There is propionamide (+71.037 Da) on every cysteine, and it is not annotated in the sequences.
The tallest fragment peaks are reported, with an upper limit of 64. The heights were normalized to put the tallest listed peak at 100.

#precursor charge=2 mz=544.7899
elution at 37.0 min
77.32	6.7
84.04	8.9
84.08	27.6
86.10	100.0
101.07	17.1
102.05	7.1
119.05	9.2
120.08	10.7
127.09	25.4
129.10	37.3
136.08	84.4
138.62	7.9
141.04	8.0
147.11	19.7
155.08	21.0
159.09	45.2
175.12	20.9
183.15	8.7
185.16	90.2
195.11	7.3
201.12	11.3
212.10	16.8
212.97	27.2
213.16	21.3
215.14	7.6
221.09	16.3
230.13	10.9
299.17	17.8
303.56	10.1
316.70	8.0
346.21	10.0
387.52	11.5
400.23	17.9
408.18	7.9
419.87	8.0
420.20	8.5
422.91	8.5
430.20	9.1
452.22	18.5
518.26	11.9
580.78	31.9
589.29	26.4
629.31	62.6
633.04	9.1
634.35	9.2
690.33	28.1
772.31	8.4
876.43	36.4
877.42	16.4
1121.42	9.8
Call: VIWTAGDAQK
P(correct): 0.99
Molecular formula: C49H77N13O15; Intensity explained: 46%; Bond coverage: 6 of 9; Order taken from the database: V1-I2, G6-D7, A8-Q9
Matched peaks: Q-NH3 immonium 84.04, K-NH3 immonium 84.08, L/I immonium 86.10, Q immonium 101.07, y1-H2O 129.10, y1 147.11, W immonium 159.09, a2 185.16, b2 213.16, y3 346.21, y8-NH3 2+ 430.20, y5 518.26, y6 589.29, y7 690.33, y8 876.43

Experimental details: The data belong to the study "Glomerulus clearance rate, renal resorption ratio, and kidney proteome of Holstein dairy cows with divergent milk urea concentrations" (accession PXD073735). The analysed material came from Bos taurus. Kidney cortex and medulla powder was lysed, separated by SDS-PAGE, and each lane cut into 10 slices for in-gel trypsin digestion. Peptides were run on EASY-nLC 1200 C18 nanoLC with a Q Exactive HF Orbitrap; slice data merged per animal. The peptides result from digestion with trypsin. Mass spectrometer: Q Exactive HF.